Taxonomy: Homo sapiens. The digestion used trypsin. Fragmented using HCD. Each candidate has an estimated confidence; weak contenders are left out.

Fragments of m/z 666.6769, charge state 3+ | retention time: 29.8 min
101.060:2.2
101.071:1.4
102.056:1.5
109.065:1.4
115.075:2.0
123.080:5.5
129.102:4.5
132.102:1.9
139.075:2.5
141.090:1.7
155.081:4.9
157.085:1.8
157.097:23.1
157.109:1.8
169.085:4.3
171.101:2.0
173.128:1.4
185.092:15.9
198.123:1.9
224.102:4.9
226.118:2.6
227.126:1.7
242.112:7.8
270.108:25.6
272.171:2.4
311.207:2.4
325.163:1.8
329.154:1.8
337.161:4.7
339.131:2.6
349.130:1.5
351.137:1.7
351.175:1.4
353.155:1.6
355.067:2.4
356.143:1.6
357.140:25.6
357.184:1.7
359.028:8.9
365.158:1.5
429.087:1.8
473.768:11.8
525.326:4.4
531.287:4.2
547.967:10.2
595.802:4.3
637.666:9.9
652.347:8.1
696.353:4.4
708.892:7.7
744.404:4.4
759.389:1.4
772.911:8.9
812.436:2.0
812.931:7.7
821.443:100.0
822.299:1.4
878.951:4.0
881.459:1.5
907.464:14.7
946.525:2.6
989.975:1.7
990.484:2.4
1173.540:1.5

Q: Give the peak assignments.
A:
* 272.17 = y2
* 525.33 = y4
* 946.53 = y8
* 473.77 = y8++
* 531.29 = y9++
* 595.80 = y10++
* 652.35 = y11++
* 708.89 = y12++
* 744.40 = y13++
* 772.91 = y14++
* 821.44 = y15++
* 878.95 = y16++
* 907.46 = y17++
* 637.67 = y18+++
* 185.09 = b2
* 242.11 = b3
* 357.14 = b4
* 157.11 = y1-H2O
* 759.39 = y6-NH3
* 812.44 = y15-H2O++
* 812.93 = y15-NH3++
* 224.10 = b3-H2O
* 339.13 = b4-H2O
* 157.10 = a2
* 155.08 = PG internal
* 226.12 = PGA internal
* 270.11 = PGD internal
* 102.06 = immonium E

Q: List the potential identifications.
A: SPGDPGALLEDVAHNPRPR
Match probability: 99%